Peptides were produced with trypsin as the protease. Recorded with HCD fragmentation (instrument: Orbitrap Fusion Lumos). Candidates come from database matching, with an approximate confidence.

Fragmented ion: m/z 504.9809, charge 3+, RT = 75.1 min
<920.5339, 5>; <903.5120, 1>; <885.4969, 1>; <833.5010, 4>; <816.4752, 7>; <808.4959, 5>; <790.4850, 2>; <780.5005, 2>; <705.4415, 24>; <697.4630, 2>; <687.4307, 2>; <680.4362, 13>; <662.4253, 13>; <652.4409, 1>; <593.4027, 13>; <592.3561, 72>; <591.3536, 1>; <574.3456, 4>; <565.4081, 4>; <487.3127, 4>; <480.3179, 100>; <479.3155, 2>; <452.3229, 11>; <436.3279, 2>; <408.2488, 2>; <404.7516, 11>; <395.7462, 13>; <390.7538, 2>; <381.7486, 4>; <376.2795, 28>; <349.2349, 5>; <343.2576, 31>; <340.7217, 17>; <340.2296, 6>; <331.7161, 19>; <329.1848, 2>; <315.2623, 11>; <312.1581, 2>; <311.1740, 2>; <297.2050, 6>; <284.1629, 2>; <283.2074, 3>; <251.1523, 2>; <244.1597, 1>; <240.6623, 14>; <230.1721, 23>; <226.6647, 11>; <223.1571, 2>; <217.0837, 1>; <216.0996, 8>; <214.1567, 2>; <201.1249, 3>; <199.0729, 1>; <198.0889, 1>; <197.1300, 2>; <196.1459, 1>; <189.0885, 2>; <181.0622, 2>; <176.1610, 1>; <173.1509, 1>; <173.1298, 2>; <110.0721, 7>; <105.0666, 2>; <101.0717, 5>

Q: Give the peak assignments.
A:
376.2795 y1 +K[+229.1629]
592.3561 y3 +SE
705.4415 y4 +L
833.5010 y5 +Q
920.5339 y6 +S
343.2576 b1 +[+229.1629]-I
480.3179 b2 +H
240.6623 b2^2
593.4027 b3 +I
297.2050 b3^2
680.4362 b4 +S
340.7217 b4^2
808.4959 b5 +Q
404.7516 b5^2
487.3127 y2-H2O
244.1597 y2-H2O^2
574.3456 y3-H2O
687.4307 y4-H2O
816.4752 y5-NH3
408.2488 y5-H2O^2
903.5120 y6-NH3
662.4253 b4-H2O
331.7161 b4-H2O^2
790.4850 b5-H2O
395.7462 b5-H2O^2
315.2623 a1
452.3229 a2
565.4081 a3
652.4409 a4
780.5005 a5
173.1298 int IS-CO
189.0885 int SE-CO
198.0889 int SQ-H2O
199.0729 int SE-H2O
201.1249 int IS
216.0996 int SQ
217.0837 int SE
223.1571 int HI-CO
251.1523 int HI
311.1740 int ISQ-H2O
329.1848 int ISQ
101.0717 immonium Q
110.0721 immonium H
230.1721 cleaved tag

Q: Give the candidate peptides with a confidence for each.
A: [+229.1629]-IHISQLSEK[+229.1629]
ID confidence: 0.99